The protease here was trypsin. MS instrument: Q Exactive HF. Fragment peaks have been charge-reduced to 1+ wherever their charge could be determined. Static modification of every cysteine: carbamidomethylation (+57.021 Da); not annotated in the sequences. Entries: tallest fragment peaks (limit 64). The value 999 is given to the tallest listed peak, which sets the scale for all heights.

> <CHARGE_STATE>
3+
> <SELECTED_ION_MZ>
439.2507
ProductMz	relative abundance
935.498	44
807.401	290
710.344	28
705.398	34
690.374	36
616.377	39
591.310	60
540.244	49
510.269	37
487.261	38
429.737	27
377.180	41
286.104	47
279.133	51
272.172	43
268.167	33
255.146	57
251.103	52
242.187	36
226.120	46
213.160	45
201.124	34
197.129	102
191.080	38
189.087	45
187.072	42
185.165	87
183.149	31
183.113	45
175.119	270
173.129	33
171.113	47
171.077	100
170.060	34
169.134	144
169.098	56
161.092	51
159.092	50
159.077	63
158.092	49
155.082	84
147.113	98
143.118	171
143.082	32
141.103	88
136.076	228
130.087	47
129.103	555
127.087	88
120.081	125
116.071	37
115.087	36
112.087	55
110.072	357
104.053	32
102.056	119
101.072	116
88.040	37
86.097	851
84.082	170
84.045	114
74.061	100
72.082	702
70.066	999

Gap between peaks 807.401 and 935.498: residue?
For a gap of 128.097, the match is lysine (K), with residue mass 128.095.

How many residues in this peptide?
12 residues.

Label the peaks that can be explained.
m/z 175.119: y1+ +R
m/z 377.180: y3+ +SD
m/z 540.244: y4+ +Y
m/z 710.344: y6+ +GL
m/z 807.401: y7+ +P
m/z 935.498: y8+ +K
m/z 169.098: b2+ +AP
m/z 268.167: b3+ +V
m/z 158.092: y1-NH3+
m/z 141.103: a2+
m/z 127.087: internal PG-CO
m/z 143.118: internal GL-CO
m/z 155.082: internal PG
m/z 169.134: internal PV-CO
m/z 171.113: internal GL
m/z 185.165: internal VL-CO
m/z 197.129: internal PV
m/z 213.160: internal VL
m/z 242.187: internal LK
m/z 251.103: internal YS
m/z 70.066: imm P
m/z 72.082: imm V
m/z 84.082: imm K-NH3
m/z 86.097: imm L/I
m/z 88.040: imm D
m/z 112.087: imm R-NH3
m/z 136.076: imm Y

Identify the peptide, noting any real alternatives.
{"APVLKPGLYSDR": 0.99}

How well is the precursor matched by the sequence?
The error is +0.5 ppm relative to the theoretical m/z of 439.2505.

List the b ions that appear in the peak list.
b2 and b3.